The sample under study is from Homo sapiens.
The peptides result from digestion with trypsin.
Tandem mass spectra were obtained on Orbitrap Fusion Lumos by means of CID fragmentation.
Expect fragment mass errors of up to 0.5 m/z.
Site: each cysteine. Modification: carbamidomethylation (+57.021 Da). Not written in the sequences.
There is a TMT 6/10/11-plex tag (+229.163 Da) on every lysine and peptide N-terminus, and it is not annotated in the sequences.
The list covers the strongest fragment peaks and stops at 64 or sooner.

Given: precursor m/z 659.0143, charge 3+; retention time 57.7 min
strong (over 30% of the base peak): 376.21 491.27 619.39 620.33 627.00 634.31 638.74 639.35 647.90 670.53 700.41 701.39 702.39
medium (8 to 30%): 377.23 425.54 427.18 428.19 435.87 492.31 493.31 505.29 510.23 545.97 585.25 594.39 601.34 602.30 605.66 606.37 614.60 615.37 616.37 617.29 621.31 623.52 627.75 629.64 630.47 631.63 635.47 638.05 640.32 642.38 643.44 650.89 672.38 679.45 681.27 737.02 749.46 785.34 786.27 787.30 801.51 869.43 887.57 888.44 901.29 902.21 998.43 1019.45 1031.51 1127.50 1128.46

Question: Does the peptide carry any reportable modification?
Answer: None.

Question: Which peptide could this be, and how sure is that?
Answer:
1. EELVPAEETEQDK (prob. 99%)

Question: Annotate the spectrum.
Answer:
mz,ion
376.21,y1
377.23,y1+i
491.27,y2
601.34,b3
614.60,b9²⁺
619.39,y3
638.74,y9²⁺
700.41,b4

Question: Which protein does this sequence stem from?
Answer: Inositol 1,4,5-trisphosphate-gated calcium channel ITPR1 (ITPR1, Q14643), residues 2520 to 2532.

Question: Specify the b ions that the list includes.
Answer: b3, b4 and b9.

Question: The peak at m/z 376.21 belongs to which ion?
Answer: The signal at m/z 376.21 corresponds to y1, namely the last residue (K), charge 1+.

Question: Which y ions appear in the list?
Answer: y1, y2, y3 and y9.